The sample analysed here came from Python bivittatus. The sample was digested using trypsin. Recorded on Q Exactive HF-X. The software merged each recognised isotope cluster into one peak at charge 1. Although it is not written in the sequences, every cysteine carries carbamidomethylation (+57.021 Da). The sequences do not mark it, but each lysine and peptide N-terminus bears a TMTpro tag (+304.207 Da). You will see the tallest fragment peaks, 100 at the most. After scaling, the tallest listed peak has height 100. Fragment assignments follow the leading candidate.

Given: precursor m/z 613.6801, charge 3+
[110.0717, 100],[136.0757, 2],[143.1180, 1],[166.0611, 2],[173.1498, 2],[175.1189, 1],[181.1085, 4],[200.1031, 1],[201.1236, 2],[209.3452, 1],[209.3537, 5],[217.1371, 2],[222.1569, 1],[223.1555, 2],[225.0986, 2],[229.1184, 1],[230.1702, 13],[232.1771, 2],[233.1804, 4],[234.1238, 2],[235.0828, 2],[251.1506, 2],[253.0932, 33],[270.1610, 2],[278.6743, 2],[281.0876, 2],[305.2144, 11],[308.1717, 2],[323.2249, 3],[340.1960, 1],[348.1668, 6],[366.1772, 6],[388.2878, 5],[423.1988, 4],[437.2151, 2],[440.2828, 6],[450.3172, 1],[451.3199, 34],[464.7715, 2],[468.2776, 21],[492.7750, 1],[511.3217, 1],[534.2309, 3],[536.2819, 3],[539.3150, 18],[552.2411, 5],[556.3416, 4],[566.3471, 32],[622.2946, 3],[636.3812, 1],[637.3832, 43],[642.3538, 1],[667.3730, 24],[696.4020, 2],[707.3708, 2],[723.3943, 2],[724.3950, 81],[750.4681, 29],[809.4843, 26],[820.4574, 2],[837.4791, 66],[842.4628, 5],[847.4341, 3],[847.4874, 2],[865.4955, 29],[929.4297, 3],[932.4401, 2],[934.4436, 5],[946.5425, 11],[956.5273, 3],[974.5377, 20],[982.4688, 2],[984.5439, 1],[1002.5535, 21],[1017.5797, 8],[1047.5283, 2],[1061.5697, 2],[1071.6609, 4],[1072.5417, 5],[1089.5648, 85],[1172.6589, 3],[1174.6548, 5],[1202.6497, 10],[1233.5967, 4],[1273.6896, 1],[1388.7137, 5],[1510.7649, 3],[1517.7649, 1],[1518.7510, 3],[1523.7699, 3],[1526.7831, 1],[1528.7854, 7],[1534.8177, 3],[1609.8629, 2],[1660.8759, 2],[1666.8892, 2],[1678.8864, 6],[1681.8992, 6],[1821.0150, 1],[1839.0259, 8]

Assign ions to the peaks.
451.3199 (y1), 566.3471 (y2), 637.3832 (y3), 750.4681 (y4), 865.4955 (y5), 1002.5535 (y6), 1172.6589 (y8), 468.2776 (b1), 539.3150 (b2), 667.3730 (b3), 724.3950 (b4), 837.4791 (b5), 974.5377 (b6), 1089.5648 (b7), 1202.6497 (b8), 1273.6896 (b9), 1388.7137 (b10), 847.4874 (y5-H2O), 984.5439 (y6-H2O), 492.7750 (y6-H2O++), 642.3538 (y9-NH3++), 707.3708 (b4-NH3), 820.4574 (b5-NH3), 956.5273 (b6-H2O), 1072.5417 (b7-NH3), 536.2819 (b7-H2O++), 440.2828 (a1), 511.3217 (a2), 696.4020 (a4), 809.4843 (a5), 946.5425 (a6), 1061.5697 (a7), 1174.6548 (a8), 1839.0259 (precursor), 200.1031 (int. AQ), 201.1236 (int. DL-CO), 223.1555 (int. LH-CO), 225.0986 (int. HD-CO), 229.1184 (int. DL), 251.1506 (int. LH), 253.0932 (int. HD), 308.1717 (int. GLH), 366.1772 (int. LHD), 423.1988 (int. GLHD), 437.2151 (int. HDLA), 110.0717 (imm(H)), 136.0757 (imm(Y)), 305.2144 (cleaved tag)

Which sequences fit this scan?
YAQGLHDLADK, confident, 99%

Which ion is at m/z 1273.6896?
m/z 1273.6896 is due to b9, that is, the first 9 residues (YAQGLHDLA), charge 1+.